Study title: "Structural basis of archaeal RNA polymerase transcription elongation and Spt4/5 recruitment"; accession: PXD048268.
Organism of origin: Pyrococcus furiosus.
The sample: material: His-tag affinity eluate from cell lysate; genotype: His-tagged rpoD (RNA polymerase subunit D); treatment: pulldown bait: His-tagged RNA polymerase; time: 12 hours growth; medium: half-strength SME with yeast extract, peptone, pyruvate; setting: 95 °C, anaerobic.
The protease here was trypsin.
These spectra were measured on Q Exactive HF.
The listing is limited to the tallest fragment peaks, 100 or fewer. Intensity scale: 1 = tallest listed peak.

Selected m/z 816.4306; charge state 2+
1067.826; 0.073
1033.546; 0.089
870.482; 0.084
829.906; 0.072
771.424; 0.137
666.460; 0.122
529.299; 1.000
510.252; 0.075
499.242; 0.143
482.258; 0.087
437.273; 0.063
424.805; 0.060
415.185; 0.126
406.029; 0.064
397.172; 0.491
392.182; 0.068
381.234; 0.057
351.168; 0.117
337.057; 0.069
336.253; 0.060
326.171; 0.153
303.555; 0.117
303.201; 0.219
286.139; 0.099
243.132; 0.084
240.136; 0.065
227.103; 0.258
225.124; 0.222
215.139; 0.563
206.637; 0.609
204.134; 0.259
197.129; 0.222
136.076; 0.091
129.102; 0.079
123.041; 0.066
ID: ELGDLAYVELPEVGK
Certainty: 99%
Mods: none | Formula: C74H118N16O25 | Calculated monoisotopic mass: 1630.8454 Da | Mass error: +0.8 ppm | Matched intensity: 66% | Bonds covered: 8 of 14 | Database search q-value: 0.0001 | Protein match: Probable glycine cleavage system H protein (gcvH, Q8U0U0) | Protein's organism: Pyrococcus furiosus | Precursor neutral mass: 1630.847 Da
Annotation:
  204.134 y2
  303.201 y3
  529.299 y5
  771.424 y7
  870.482 y8
  1033.546 y9
  243.132 b2
  415.185 b4
  129.102 y1-H2O
  225.124 b2-H2O
  397.172 b4-H2O
  510.252 b5-H2O
  215.139 a2
  227.103 PE internal
  286.139 LGD internal
  326.171 PEV internal
  392.182 YVE internal
  136.076 Y immonium